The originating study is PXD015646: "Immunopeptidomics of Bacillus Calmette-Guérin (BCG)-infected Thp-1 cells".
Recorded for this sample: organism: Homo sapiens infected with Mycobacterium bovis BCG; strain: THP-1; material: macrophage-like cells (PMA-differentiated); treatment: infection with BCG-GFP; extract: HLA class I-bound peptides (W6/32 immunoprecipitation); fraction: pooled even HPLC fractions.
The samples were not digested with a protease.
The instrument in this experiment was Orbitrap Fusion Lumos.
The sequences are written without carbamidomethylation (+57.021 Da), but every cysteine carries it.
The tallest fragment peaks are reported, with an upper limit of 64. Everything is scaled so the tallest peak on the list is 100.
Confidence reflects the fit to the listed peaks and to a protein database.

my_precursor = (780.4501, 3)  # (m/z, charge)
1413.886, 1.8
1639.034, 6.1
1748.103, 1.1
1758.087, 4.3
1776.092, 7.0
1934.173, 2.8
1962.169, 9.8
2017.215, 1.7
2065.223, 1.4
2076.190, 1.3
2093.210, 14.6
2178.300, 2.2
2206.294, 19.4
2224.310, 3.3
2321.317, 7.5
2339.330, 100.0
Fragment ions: 1413.886 is b13 | 1639.034 is b15 | 1776.092 is b16 | 1962.169 is b17 | 2093.210 is b18 | 2206.294 is b19 | 1758.087 is b16-H2O | 2076.190 is b18-NH3 | 1748.103 is a16 | 1934.173 is a17 | 2065.223 is a18 | 2178.300 is a19 | 2339.330 is precursor
Leading candidate: ARGPKKHLKRVAAPKHWMLD
Chance of being right: 90%
Also possible: n/a
Modifications: none
Elemental formula: C106H175N35O23S
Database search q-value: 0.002
Order taken from the database: A1-A13, P14-K15